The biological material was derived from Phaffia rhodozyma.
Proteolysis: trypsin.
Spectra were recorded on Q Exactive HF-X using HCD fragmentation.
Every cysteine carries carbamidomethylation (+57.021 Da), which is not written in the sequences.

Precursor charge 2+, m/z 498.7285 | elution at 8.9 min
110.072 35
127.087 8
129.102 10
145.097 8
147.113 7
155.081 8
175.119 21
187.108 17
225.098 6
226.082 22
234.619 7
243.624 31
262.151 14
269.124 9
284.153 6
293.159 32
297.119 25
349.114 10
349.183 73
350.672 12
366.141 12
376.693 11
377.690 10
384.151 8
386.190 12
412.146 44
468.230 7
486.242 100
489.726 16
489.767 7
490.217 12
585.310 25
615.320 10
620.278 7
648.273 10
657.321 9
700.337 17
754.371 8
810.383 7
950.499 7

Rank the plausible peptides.
(-17.03)-QNADVHSSR
Probability correct: 99%

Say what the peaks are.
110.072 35 immonium H
127.087 8 ?
129.102 10 ?
145.097 8 ?
147.113 7 ?
155.081 8 ?
175.119 21 y1+
187.108 17 ?
225.098 6 internal HS
226.082 22 b2+
234.619 7 y4-H2O++
243.624 31 y4++
262.151 14 y2+
269.124 9 a3+
284.153 6 y5-H2O++
293.159 32 y5++
297.119 25 b3+
349.114 10 ?
349.183 73 y3+
350.672 12 y6++
366.141 12 ?
376.693 11 ?
377.690 10 ?
384.151 8 a4+
386.190 12 y7++
412.146 44 b4+
468.230 7 y4-H2O+
486.242 100 y4+
489.726 16 precursor-H2O++
489.767 7 ?
490.217 12 precursor-NH3++
585.310 25 y5+
615.320 10 ?
620.278 7 a6+
648.273 10 b6+
657.321 9 ?
700.337 17 y6+
754.371 8 ?
810.383 7 ?
950.499 7 ?

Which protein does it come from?
Ribosomal protein l24 (A0A0F7SYS0), residues 3 to 11.

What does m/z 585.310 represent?
m/z 585.310 corresponds to y5+, i.e. the last 5 residues (VHSSR), charge 1+.